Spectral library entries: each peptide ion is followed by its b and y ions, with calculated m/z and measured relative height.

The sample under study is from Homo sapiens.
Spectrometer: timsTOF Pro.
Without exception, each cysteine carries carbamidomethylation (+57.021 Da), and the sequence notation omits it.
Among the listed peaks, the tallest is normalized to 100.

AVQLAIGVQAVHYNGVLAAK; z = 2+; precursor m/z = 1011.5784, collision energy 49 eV
299.171 ... 100 "b3"
402.271 ... 98 "y4"
483.293 ... 96 "b5"
596.377 ... 86 "b6"
835.467 ... 72 "y8"
501.340 ... 70 "y5"
951.562 ... 69 "b10"
412.255 ... 68 "b4"
289.187 ... 65 "y3"
558.361 ... 61 "y6"
1350.753 ... 60 "b13"
972.526 ... 52 "y9"
1369.759 ... 52 "y13"
1270.690 ... 50 "y12"
752.466 ... 47 "b8"
1071.595 ... 42 "y10"
1464.796 ... 38 "b14"
1142.632 ... 29 "y11"
880.525 ... 21 "b9"
1426.780 ... 18 "y14"

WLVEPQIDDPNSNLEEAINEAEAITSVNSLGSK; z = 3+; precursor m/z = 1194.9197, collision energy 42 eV
1195.588 ... 100 "y23^2"
528.282 ... 78 "b4"
704.394 ... 77 "y7"
491.282 ... 63 "y5"
892.473 ... 60 "y9"
605.325 ... 59 "y6"
753.393 ... 55 "b6"
791.426 ... 51 "y8"
1405.717 ... 46 "y14"
404.250 ... 45 "y4"
1096.531 ... 45 "b9"
1076.595 ... 43 "y11"
1005.557 ... 41 "y10"
1205.637 ... 41 "y12"
1703.881 ... 38 "y17"
866.477 ... 37 "b7"
1621.786 ... 23 "b14"
1276.674 ... 20 "y13"
399.239 ... 15 "b3"

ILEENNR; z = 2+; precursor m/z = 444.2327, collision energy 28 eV
289.162 ... 100 "y2"
532.247 ... 88 "y4"
403.205 ... 67 "y3"
774.374 ... 67 "y6"
661.290 ... 62 "y5"

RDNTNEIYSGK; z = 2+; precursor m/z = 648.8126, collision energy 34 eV
454.230 ... 100 "y4"
730.311 ... 78 "b6"
291.166 ... 70 "y3"
567.314 ... 69 "y5"
843.396 ... 63 "b7"
487.226 ... 63 "b4"
601.269 ... 61 "b5"
1093.491 ... 44 "b9"
1150.512 ... 31 "b10"
1006.459 ... 6 "b8"

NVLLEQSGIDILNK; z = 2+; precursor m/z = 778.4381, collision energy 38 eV
261.156 ... 100 "y2"
440.287 ... 91 "b4"
859.488 ... 68 "y8"
602.351 ... 68 "y5"
772.456 ... 58 "y7"
697.388 ... 46 "b6"
1229.674 ... 42 "y11"
715.435 ... 40 "y6"
1182.636 ... 40 "b11"
214.119 ... 38 "b2"
487.324 ... 35 "y4"
374.240 ... 35 "y3"
569.329 ... 33 "b5"
987.547 ... 27 "y9"
954.525 ... 24 "b9"
327.203 ... 20 "b3"
1342.758 ... 19 "y12"
1116.589 ... 5 "y10"

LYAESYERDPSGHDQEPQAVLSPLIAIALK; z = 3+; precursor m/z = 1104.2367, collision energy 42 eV
1127.500 ... 100 "b9"
1342.135 ... 87 "b24^2"
1224.553 ... 83 "b10"
477.234 ... 82 "b4"
810.850 ... 80 "b14^2"
717.458 ... 79 "y14^2"
987.927 ... 75 "b17^2"
515.355 ... 61 "y5"
1237.067 ... 60 "b22^2"
727.330 ... 59 "b6"
874.879 ... 55 "b15^2"
1691.010 ... 49 "y16"
939.400 ... 43 "b16^2"
1038.692 ... 38 "y10"
838.576 ... 35 "y8"
444.318 ... 34 "y4"
1311.585 ... 32 "b11"
1087.475 ... 24 "b19^2"
331.234 ... 23 "y3"
1137.009 ... 12 "b20^2"

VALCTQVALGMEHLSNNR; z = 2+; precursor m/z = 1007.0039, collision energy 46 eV
1057.484 ... 100 "y9"
673.334 ... 97 "b6"
490.237 ... 88 "y4"
1170.568 ... 81 "y10"
869.422 ... 81 "y7"
1340.674 ... 79 "y12"
603.321 ... 77 "y5"
1241.606 ... 71 "y11"
545.275 ... 56 "b5"
740.380 ... 48 "y6"
956.523 ... 46 "b9"
1000.463 ... 43 "y8"
843.439 ... 41 "b8"
1013.545 ... 36 "b10"
772.402 ... 19 "b7"

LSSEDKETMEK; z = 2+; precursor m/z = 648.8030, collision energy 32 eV
417.198 ... 100 "b4"
508.244 ... 65 "y4"
637.286 ... 65 "y5"
765.381 ... 55 "y6"
1096.483 ... 32 "y9"
532.225 ... 31 "b5"
1150.493 ... 24 "b10"
880.408 ... 23 "y7"
1021.451 ... 23 "b9"
890.410 ... 22 "b8"
789.362 ... 16 "b7"
1009.451 ... 16 "y8"
1183.515 ... 6 "y10"

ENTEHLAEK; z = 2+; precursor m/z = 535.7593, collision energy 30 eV
347.193 ... 100 "y3"
597.336 ... 89 "y5"
345.140 ... 84 "b3"
726.378 ... 83 "y6"
924.406 ... 70 "b8"
460.277 ... 66 "y4"
611.242 ... 59 "b5"
795.363 ... 34 "b7"

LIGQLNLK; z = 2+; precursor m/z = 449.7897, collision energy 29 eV
672.404 ... 100 "y6"
374.240 ... 62 "y3"
785.488 ... 54 "y7"
615.382 ... 50 "y5"
412.255 ... 46 "b4"
639.382 ... 41 "b6"
487.324 ... 40 "y4"